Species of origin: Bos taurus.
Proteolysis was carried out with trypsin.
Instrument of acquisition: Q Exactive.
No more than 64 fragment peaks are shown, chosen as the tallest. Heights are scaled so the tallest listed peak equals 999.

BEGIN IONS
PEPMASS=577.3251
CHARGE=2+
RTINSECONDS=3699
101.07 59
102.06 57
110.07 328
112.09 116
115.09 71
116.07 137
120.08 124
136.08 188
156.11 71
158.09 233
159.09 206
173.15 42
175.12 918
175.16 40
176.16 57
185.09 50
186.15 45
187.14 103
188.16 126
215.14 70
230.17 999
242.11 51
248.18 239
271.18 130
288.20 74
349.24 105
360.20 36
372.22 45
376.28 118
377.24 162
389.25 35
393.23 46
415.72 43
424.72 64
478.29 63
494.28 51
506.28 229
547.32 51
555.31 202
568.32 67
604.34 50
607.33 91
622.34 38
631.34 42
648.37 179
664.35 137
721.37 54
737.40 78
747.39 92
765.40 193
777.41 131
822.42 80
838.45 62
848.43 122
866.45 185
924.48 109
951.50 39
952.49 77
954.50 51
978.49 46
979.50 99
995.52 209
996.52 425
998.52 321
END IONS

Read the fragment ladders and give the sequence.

The precursor at m/z 577.3251 with charge 2+ has a neutral mass of 1152.636 Da.

y ladder (C-terminus first), start = water + proton (19.018):
y1 175.12: +156.10 = R
y2 288.20: +113.08 = L/I
y3 389.25: +101.05 = T
y5 547.32: +158.07 = a gap, perhaps A + S, or G + T
y6 648.37: +101.05 = T
y7 777.41: +129.04 = E
Whole peptide (MH+) minus the last y ion: 376.23 = F with the terminal +229.16

Take a proton (1.007) as the start and read the b series from the N-terminus:
b1 377.24: +376.23 = F with the terminal +229.16
b2 506.28: +129.04 = E
b3 607.33: +101.05 = T
b4 664.35: +57.02 = G
b5 765.40: +101.05 = T
b6 866.45: +101.05 = T
Subtracting water and the last b ion from MH+: 269.18 = a gap, perhaps L/I + R

The spectrum matches [+229.1629]-FETGTTLR, whose calculated mass is 1152.634 Da. The masses do not tell L from I, so that choice is not read from the ladders.

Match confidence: 0.99
Fragment annotation:
- 102.06: immonium E
- 112.09: immonium R-NH3
- 120.08: immonium F
- 158.09: y1-NH3
- 175.12: y1
- 230.17: cleaved tag
- 271.18: y2-NH3
- 288.20: y2
- 349.24: a1
- 372.22: y3-NH3
- 377.24: b1
- 389.25: y3
- 478.29: a2
- 506.28: b2
- 547.32: y5
- 568.32: prec-H2O++
- 607.33: b3
- 631.34: y6-NH3
- 648.37: y6
- 664.35: b4
- 737.40: a5
- 747.39: b5-H2O
- 765.40: b5
- 777.41: y7
- 838.45: a6
- 848.43: b6-H2O
- 866.45: b6